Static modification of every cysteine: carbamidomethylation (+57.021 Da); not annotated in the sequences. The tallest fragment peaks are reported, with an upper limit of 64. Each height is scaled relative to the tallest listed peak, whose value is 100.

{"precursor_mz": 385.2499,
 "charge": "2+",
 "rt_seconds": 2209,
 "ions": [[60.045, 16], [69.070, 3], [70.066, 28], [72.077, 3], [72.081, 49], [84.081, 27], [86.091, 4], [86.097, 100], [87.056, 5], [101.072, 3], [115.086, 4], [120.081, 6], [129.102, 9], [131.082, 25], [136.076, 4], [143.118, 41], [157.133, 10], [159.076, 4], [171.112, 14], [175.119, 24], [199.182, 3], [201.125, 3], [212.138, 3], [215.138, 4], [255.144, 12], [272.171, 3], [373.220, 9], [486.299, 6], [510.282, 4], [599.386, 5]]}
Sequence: AVILTPR
Estimated probability: 98%
Mods: none
Chemical formula: C35H64N10O9
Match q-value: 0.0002
Neutral mass: 768.485 Da
Residues the ladder does not order: A1-V2
What each peak is:
86.097 Imm-L/I
72.081 Imm-V
143.118 a2
70.066 Imm-P
175.119 y1
171.112 b2
255.144 y2-NH3
373.220 y3
486.299 y4
599.386 y5
215.138 internal LT
272.171 y2

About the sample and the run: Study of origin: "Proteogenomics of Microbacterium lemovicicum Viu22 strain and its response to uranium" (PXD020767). The sample was obtained from Microbacterium sp. LEw-1055. Shotgun proteomics of the bacterium Microbacterium lemovicicum Viu22 exposed to 10 µM uranyl nitrate versus an untreated control, sampled at 30 min, 4 h and 24 h. Proteins were identified against a database derived from the strain's complete genome. Recorded for this sample: strain: Viu22. Enzymatic digestion was performed using trypsin. Data acquired on Q Exactive HF.